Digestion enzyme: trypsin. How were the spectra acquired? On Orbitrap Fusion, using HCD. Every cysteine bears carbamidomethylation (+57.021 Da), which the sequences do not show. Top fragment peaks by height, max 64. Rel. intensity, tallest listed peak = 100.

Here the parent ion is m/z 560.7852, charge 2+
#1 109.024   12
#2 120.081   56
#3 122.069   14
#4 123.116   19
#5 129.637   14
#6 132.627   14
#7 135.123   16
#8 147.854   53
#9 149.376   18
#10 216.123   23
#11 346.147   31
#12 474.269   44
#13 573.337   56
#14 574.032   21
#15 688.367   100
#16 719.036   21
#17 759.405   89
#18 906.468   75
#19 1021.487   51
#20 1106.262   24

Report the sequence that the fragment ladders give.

The 2+ precursor ion, m/z 560.7852, has neutral mass 1119.556 Da.

Beginning at water plus a proton (19.018), read the y ions from the C-terminus:
y(n) 474.269: +455.251 = a stretch of undetermined residues
y(n) 573.337: +99.068 = V
y(n) 688.367: +115.030 = D
y(n) 759.405: +71.038 = A
y(n) 906.468: +147.063 = F
y(n) 1021.487: +115.019 = D
Taking the last y ion from MH+ leaves 99.08 = V

From these steps alone: VDFADV(455.251 Da).

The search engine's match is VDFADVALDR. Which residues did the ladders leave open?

455.251: ALDR, 455.249 by calculation
Calculated mass 1119.556 Da; observed 1119.556 Da.

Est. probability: 0.99
Annotation: y_6 at 688.37, y_7 at 759.41, y_8 at 906.47, Imm-F at 120.08, y_5 at 573.34, y_9 at 1021.49, y_4 at 474.27